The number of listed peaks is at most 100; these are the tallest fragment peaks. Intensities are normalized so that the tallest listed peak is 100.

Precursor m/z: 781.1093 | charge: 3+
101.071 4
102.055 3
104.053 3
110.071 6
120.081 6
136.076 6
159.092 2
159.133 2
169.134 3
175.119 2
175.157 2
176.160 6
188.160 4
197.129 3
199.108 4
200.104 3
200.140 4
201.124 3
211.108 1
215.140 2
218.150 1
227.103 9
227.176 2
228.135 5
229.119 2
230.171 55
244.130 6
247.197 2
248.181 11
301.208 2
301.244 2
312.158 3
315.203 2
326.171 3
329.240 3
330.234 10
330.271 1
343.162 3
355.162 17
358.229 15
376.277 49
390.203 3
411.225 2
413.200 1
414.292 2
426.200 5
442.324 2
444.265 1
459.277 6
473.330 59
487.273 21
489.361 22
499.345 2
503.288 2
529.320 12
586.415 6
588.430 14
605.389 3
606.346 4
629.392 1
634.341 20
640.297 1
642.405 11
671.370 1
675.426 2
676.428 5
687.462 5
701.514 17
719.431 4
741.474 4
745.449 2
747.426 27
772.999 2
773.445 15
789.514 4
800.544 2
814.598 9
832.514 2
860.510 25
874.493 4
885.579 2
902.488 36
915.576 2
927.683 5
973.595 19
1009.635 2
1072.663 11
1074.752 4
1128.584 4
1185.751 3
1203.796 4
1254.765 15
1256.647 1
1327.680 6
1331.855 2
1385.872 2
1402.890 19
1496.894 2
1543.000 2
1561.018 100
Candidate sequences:
  (tmt)-ALDLMEPEQAVDLTLPK(tmt): 99%
Molecular formula: C99[13C]8H179N21[15N]2O32S | Monoisotopic mass: 2340.3016 Da | Precursor error: +1.9 ppm | Matched intensity: 36% | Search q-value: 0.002 | Protein: X-ray repair cross-complementing protein 6 (XRCC6, P12956) | Organism: Homo sapiens | Peptide ends: one end was not made by the enzyme | Residues whose order the peaks leave open: P7-E8
Ion assignments:
376.28,y1
473.33,y2
586.42,y3
687.46,y4
800.54,y5
915.58,y6
301.21,b1
414.29,b2
529.32,b3
642.41,b4
773.45,b5
902.49,b6
1128.58,b8
1256.65,b9
1327.68,b10
745.45,a5
874.49,a6
355.16,PEQ internal
426.20,PEQA internal
640.30,PEQAVD internal
101.07,immonium Q
102.06,immonium E
104.05,immonium M
230.17,tag ion

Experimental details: The origin of the sample is Homo sapiens. Sample details: material: esophageal biopsy; multiplexed: Barrett's esophagus, paired adjacent normal and non-Barrett's control biopsies. The enzyme used for digestion was trypsin. Instrument = Q Exactive HF-X. Charge deconvolution was applied to those fragments whose charge was readable.